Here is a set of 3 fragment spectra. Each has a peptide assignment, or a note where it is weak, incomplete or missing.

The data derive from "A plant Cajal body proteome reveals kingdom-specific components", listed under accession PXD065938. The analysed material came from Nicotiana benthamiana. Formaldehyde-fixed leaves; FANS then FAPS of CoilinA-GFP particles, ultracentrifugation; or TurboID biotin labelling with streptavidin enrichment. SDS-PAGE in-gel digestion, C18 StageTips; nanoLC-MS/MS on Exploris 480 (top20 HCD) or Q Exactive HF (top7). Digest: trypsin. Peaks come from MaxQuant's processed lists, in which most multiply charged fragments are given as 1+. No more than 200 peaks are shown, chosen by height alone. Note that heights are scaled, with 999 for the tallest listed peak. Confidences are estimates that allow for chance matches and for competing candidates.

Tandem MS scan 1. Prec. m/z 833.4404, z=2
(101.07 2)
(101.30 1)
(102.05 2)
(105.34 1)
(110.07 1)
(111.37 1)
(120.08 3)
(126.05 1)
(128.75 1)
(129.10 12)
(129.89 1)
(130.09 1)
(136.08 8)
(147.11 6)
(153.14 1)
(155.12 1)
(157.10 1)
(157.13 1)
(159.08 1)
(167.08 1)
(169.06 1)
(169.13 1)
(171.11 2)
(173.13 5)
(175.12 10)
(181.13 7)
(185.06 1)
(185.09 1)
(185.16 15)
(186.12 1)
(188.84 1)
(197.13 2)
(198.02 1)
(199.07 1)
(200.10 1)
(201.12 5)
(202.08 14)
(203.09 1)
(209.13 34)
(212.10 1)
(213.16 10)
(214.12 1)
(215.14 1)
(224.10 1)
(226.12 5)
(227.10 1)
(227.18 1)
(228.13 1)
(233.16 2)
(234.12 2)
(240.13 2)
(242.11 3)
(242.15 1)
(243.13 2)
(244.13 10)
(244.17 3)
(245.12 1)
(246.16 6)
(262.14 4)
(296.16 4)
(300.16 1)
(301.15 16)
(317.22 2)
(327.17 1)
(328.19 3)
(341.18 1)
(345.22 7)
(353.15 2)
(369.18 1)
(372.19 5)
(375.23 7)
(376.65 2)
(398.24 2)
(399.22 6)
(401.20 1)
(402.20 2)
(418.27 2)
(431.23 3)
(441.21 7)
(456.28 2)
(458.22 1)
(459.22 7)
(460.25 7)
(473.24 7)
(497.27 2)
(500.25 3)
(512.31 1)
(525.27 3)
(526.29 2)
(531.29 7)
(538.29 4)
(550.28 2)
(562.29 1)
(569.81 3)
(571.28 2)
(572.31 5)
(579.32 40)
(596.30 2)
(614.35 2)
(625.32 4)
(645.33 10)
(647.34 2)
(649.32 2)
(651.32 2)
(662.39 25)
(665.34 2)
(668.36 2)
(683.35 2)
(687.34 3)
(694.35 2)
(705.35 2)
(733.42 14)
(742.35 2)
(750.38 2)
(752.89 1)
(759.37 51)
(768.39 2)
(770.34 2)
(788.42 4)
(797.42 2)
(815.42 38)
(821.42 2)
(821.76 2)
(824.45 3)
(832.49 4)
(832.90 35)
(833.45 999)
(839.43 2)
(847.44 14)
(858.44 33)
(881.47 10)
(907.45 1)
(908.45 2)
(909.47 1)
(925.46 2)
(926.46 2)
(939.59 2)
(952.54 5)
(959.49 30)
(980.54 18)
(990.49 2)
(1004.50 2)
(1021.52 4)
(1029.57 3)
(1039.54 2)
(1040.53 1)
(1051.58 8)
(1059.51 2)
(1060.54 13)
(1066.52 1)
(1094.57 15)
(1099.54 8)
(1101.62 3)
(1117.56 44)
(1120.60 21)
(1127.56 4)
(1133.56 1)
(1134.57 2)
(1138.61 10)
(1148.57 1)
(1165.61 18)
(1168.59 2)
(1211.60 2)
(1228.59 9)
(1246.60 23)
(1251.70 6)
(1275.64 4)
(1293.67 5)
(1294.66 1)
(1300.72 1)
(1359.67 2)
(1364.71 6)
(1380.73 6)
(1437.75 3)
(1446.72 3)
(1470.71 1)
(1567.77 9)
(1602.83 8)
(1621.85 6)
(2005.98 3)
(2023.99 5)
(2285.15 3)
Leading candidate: SNVAQAN(+0.98)M(+15.99)VAPFTGLK picked at isotope +1
Confidence: 0.80
Interpreted peaks:
* 101.07 = imm. Q
* 120.08 = imm. F
* 129.10 = y1-H2O
* 130.09 = y1-NH3
* 147.11 = y1
* 185.06 = b2-NH3
* 202.08 = b2
* 203.09 = b2 13C
* 301.15 = b3
* 317.22 = y3
* 372.19 = b4
* 418.27 = y4
* 500.25 = b5
* 571.28 = b6
* 662.39 = y6
* 733.42 = y7
* 1148.57 = y11-NH3
* 1275.64 = y12-H2O
* 1446.72 = y14-NH3

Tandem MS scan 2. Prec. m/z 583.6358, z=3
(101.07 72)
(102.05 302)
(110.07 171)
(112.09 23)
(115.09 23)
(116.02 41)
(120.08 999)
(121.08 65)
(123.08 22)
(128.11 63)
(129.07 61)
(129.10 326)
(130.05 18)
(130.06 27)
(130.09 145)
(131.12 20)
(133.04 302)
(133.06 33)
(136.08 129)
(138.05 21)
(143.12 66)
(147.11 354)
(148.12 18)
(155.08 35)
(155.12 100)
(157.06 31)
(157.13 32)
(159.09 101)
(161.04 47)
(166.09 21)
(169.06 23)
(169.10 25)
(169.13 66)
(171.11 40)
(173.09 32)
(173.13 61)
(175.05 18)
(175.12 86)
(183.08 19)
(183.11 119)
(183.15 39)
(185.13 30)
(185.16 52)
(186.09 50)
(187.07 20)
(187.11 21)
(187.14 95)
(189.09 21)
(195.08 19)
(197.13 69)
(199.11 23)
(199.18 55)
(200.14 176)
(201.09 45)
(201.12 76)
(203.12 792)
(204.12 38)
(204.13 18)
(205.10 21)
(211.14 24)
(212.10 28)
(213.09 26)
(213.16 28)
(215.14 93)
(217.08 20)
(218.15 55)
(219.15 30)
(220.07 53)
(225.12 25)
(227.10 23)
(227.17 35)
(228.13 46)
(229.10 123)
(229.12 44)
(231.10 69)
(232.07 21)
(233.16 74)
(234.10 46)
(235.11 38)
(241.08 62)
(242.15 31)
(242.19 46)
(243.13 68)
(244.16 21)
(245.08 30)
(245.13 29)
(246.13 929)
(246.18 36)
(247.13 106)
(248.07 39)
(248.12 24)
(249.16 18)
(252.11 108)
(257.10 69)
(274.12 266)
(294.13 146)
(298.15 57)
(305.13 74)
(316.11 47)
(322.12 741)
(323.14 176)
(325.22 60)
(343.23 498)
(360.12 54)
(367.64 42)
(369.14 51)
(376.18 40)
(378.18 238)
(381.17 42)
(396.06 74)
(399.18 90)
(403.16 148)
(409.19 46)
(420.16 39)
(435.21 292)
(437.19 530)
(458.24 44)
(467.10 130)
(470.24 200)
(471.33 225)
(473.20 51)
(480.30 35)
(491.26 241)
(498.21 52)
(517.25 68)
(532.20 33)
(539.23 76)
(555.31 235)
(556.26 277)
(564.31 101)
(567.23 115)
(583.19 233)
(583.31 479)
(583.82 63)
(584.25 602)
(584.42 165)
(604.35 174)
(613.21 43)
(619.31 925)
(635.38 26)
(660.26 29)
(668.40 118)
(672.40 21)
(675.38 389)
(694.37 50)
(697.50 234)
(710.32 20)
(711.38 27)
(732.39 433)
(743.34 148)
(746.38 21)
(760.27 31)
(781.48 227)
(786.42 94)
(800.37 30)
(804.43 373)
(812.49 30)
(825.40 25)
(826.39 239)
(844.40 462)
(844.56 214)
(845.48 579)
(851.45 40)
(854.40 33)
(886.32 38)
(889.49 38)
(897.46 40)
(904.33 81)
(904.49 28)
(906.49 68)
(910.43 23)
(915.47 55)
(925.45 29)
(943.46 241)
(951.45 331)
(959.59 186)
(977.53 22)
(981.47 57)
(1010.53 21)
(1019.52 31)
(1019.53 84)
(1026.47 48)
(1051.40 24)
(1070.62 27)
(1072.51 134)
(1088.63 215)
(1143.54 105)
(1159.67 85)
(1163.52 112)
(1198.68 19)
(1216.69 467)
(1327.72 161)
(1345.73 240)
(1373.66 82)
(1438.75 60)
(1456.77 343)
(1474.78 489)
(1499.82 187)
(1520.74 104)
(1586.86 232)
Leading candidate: C(+57.02)LEEGAEDFLLKPVK picked at isotope +1
Confidence: 0.99
Elemental formula: C78H126N18O25S
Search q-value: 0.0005
Order not shown by the fragments: C1-L2
Interpreted peaks:
* 102.05 = imm. E
* 120.08 = imm. F
* 121.08 = imm. F 13C
* 129.10 = y1-H2O
* 130.09 = y1-NH3
* 133.04 = a1
* 147.11 = y1
* 148.12 = y1 13C
* 246.13 = a2
* 246.18 = y2
* 247.13 = a2 13C
* 274.12 = b2
* 316.11 = int EEG
* 325.22 = y3-H2O
* 343.23 = y3
* 376.18 = int DFL
* 403.16 = b3
* 471.33 = y4
* 480.30 = y8++
* 532.20 = b4
* 660.26 = b6
* 697.50 = y6
* 743.34 = b13-NH3++
* 844.56 = y7
* 886.32 = b8-H2O
* 904.33 = b8
* 959.59 = y8
* 1051.40 = b9
* 1070.62 = y9-H2O
* 1088.63 = y9
* 1159.67 = y10
* 1198.68 = y11-H2O
* 1216.69 = y11
* 1327.72 = y12-H2O
* 1345.73 = y12
* 1456.77 = y13-H2O
* 1474.78 = y13

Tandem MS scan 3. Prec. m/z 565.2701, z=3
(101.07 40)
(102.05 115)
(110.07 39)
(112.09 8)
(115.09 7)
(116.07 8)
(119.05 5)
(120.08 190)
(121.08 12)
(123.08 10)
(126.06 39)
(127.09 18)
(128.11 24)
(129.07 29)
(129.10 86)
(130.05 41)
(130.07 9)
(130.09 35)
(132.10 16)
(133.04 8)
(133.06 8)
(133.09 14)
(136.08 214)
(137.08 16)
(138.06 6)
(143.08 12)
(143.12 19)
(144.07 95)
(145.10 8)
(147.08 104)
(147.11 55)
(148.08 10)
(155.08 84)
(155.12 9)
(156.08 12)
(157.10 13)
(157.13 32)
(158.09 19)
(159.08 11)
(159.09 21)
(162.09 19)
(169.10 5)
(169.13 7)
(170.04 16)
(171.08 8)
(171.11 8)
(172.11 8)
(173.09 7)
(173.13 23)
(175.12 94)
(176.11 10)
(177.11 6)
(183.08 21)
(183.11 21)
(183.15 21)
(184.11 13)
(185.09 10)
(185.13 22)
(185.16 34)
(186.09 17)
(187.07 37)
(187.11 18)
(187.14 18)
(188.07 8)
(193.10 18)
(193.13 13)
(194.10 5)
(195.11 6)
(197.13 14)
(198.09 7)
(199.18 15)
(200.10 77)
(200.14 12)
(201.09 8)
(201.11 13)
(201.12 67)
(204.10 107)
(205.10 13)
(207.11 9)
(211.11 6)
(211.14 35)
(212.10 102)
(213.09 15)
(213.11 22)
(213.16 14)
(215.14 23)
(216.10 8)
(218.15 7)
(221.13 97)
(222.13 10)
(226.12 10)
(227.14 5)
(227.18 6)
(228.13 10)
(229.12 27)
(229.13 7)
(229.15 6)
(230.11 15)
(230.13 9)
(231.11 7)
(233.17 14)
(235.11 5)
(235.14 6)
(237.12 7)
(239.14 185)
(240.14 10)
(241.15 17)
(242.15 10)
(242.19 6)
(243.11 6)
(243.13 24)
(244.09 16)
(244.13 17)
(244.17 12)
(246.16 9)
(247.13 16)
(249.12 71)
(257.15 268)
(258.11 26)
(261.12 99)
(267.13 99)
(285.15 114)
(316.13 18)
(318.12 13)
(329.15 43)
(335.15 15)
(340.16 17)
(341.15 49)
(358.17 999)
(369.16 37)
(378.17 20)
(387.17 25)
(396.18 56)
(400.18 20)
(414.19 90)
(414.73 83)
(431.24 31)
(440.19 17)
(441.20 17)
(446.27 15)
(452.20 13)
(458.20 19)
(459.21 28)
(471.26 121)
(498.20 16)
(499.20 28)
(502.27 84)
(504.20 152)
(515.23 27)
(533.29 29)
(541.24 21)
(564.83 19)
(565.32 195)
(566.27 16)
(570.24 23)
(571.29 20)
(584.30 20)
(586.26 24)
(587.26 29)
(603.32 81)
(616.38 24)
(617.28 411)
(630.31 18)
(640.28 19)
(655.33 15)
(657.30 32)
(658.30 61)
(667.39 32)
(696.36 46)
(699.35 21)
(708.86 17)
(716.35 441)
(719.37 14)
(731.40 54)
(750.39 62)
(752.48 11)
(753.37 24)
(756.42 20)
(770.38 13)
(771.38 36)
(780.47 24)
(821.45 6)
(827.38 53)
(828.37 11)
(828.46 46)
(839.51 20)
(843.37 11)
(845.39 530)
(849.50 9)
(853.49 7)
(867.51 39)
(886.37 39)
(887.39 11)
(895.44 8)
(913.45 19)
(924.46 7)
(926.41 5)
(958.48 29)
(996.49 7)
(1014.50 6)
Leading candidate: AGASGTAYTYFTAANAR picked at isotope +1
Confidence: 0.80
Interpreted peaks:
* 101.07 = a2
* 112.09 = imm. R-NH3
* 120.08 = imm. F
* 121.08 = imm. F 13C
* 129.07 = b2
* 136.08 = imm. Y
* 137.08 = imm. Y 13C
* 158.09 = y1-NH3
* 172.11 = a3
* 175.12 = y1
* 200.10 = b3
* 201.11 = b3 13C
* 229.13 = y2-NH3
* 246.16 = y2
* 431.24 = y4
* 502.27 = y5
* 603.32 = y6
* 750.39 = y7
* 895.44 = y8-H2O
* 913.45 = y8
* 996.49 = y9-H2O
* 1014.50 = y9